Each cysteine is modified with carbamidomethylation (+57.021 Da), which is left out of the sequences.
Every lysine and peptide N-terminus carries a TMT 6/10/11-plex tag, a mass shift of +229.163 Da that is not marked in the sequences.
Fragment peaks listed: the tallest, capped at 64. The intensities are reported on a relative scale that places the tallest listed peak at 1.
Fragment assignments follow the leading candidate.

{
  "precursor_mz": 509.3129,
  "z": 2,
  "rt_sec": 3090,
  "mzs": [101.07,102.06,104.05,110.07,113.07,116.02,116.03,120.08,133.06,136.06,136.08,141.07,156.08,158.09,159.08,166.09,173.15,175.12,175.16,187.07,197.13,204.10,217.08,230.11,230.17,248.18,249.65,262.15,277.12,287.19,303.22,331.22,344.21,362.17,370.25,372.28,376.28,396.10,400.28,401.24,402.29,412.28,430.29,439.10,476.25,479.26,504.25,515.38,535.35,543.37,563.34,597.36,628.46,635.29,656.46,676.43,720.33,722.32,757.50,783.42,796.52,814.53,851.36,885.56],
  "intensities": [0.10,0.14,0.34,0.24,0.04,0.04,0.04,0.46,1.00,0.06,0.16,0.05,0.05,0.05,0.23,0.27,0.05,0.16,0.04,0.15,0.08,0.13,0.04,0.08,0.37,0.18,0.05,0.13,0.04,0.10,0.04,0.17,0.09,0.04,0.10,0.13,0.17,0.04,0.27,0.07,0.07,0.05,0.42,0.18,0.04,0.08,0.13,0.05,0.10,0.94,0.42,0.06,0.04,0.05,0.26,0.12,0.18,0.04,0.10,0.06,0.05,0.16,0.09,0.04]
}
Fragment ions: {"y1": 133.06, "y2": 204.10, "y4": 362.17, "b1": 331.22, "b2": 430.29, "b3": 543.37, "b4": 656.46, "b5": 757.50, "b6": 814.53, "b7": 885.56, "y1-NH3": 116.03, "y2-NH3": 187.07, "b2-H2O": 412.28, "b6-H2O": 796.52, "a1": 303.22, "a2": 402.29, "a3": 515.38, "a4": 628.46, "TGA internal": 230.11, "intact tag": 230.17}
Proposed peptide: TVLITGAN
Chance of being right: 99%
Lower-ranked matches: none close
Modified residues: only the fixed ones; Theoretical neutral mass: 1016.6069 Da; Explained intensity: 43%; Bonds covered: 7 of 7; Cleavage: one end was not made by the enzyme; Order not fixed by the main ion series: none

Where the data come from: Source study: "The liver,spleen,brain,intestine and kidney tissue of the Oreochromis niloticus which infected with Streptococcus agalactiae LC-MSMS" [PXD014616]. This one is from Oreochromis niloticus niloticus. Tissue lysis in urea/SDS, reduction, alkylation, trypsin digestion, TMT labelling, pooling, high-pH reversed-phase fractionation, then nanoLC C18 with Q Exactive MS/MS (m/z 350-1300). Sample conditions: fraction: 5. Peptides were generated by digestion with trypsin. Note that the data were acquired on Q Exactive with HCD fragmentation.